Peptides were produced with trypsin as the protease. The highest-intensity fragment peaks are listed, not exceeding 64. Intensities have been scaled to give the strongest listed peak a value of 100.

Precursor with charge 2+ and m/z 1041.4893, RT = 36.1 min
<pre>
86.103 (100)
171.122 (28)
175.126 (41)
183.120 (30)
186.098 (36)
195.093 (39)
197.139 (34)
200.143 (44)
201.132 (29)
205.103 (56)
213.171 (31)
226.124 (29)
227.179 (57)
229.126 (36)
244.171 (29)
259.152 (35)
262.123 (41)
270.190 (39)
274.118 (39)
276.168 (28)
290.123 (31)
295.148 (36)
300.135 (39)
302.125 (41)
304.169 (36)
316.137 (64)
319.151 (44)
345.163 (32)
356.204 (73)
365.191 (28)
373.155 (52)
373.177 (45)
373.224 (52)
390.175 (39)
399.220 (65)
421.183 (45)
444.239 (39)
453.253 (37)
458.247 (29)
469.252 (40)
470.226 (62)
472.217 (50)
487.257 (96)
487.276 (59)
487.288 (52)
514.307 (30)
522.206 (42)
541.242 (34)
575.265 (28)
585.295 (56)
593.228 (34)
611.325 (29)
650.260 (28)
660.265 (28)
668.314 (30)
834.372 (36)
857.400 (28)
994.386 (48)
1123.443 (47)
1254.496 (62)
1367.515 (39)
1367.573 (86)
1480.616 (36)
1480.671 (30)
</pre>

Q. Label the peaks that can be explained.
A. 276.168 is y2; 373.224 is y3; 487.257 is y4; 834.372 is y7; 994.386 is y8; 1123.443 is y9; 1254.496 is y10; 1367.573 is y11; 390.175 is b4; 1480.671 is b13; 356.204 is y3-17; 469.252 is y4-18; 470.226 is y4-17; 316.137 is b3-17; 373.155 is b4-17; 472.217 is b5-17; 585.295 is b6-17

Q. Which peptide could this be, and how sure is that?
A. ANFGVLIIMEC[+57.0215]MTDNPTR [confident]